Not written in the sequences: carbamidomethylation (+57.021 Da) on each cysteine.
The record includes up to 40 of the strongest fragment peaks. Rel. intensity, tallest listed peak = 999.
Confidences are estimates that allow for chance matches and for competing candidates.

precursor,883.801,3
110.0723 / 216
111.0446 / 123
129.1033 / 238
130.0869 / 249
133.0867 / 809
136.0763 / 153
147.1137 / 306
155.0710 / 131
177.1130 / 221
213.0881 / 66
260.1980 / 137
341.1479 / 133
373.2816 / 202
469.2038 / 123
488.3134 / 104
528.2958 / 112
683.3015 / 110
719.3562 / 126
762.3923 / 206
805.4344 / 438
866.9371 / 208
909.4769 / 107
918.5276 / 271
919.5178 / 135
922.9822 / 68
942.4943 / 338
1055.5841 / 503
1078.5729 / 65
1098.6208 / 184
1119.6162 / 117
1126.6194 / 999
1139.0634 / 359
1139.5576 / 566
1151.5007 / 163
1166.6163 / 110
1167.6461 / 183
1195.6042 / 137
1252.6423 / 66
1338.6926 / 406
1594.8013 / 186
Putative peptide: LAETIREELAPDQQHLSTEDLIK
Confidence in the match: confident, 99%
Modifications: none | Chemical formula: C114H189N31O41 | Monoisotopic mass: 2648.3657 Da | Share of listed intensity explained: 72% | From protein: Centrosomal protein of 76 kDa (CEP76, Q8TAP6) | Protein positions: 32-54 | Neutral mass: 2648.381 Da
Assigned peaks:
1126.6194,b_10
1139.5576,b_20++ isotope
1055.5841,b_9
805.4344,y_7
1338.6926,b_12
1139.0634,b_20++
942.4943,b_8
147.1137,y_1
918.5276,y_8
130.0869,y_1-NH3
129.1033,y_1-H2O
110.0723,imm H
762.3923,y_13++
373.2816,y_3
1594.8013,b_14
1098.6208,a_10
260.1980,y_2
1195.6042,b_21++
341.1479,internal PDQ
719.3562,internal PDQQHL
469.2038,internal PDQQ
528.2958,b_5
1166.6163,y_10-NH3
488.3134,y_4
922.9822,b_16++
213.0881,internal PD

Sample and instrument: Sampled organism(s): Homo sapiens. Fragmentation method: HCD.